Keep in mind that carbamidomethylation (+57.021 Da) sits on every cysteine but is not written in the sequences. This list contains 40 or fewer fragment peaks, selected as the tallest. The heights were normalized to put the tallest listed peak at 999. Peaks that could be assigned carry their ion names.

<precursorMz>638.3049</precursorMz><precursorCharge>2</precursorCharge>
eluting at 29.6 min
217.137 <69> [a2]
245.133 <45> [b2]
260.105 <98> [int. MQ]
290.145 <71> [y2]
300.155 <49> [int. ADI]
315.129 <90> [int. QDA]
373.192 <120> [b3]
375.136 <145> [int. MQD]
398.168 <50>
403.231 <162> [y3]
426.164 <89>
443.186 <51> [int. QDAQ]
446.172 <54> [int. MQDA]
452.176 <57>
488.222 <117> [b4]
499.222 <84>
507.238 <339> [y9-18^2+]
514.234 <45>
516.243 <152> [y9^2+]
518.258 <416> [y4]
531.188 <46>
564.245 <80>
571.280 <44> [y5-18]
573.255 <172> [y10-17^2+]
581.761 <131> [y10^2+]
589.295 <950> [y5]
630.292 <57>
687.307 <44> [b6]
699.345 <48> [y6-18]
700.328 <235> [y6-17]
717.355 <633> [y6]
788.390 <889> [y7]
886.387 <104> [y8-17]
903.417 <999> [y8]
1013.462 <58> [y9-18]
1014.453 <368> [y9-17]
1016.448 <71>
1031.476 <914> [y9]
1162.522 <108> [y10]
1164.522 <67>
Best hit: LMQDAQADIDR, probability 99%
Calculated mass: 1274.5925 Da; Precursor error: +2.2 ppm; Explained intensity: 92%; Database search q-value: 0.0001; Measured neutral mass: 1274.595 Da; Order not fixed by the main ion series: D10-R11

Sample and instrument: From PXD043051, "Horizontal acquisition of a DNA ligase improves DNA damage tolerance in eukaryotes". Derived from Adineta vaga. The sample: material: whole animal soluble protein extract. The proteins had been digested by trypsin. Measurements were performed with timsTOF Pro as the instrument.